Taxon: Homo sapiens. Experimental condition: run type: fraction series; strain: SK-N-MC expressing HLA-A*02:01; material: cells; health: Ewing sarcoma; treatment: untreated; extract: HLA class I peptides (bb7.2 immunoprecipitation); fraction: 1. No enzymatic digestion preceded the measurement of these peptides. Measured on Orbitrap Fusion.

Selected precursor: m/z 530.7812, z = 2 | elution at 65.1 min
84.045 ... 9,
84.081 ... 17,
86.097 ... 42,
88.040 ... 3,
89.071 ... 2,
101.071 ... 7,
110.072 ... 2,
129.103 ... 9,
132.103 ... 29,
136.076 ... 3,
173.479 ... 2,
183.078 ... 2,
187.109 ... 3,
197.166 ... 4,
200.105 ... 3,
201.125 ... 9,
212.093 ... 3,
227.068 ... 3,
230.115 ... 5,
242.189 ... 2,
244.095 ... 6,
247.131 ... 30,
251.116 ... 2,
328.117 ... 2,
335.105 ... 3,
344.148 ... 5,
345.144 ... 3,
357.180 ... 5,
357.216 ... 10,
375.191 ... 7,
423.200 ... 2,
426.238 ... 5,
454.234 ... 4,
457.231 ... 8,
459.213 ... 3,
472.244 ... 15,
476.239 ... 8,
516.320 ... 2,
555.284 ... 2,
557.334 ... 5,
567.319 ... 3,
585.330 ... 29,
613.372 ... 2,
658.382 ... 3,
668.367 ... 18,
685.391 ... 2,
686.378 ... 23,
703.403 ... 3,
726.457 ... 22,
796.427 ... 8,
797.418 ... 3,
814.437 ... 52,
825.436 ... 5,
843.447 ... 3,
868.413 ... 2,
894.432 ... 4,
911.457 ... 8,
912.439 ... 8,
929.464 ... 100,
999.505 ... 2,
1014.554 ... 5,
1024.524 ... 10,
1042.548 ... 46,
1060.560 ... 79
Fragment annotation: 929.464 b8; 1060.560 parent; 814.437 b7; 86.097 Imm-L/I; 247.131 y2; 585.330 b5; 132.103 y1; 686.378 b6; 668.367 b6-H2O; 84.081 Imm-K-NH3; 472.244 b4; 357.216 b3; 84.045 Imm-Q-NH3; 476.239 y4; 796.427 b7-H2O; 457.231 int(LDDL); 912.439 b8-NH3; 911.457 b8-H2O; 375.191 y3; 101.071 Imm-Q; 244.095 int(QD); 344.148 int(LDD); 357.180 y3-H2O; 557.334 a5; 230.115 int(TQ); 454.234 b4-H2O; 345.144 int(TQD); 88.040 Imm-D; 567.319 b5-H2O; 459.213 y4-NH3; 658.382 a6; 797.418 b7-NH3; 242.189 b2
Ranking:
1) KLDDLTQDL (near certain, 99%)
PTMs: none; Molecular formula: C45H77N11O18; Monoisotopic mass: 1059.5448 Da; Mass error: +2.9 ppm; Bond coverage: 7 of 8; Protein: Centrosomal protein 43 (CEP43, O95684); Taxon: Homo sapiens; Order not fixed by the main ion series: K1-L2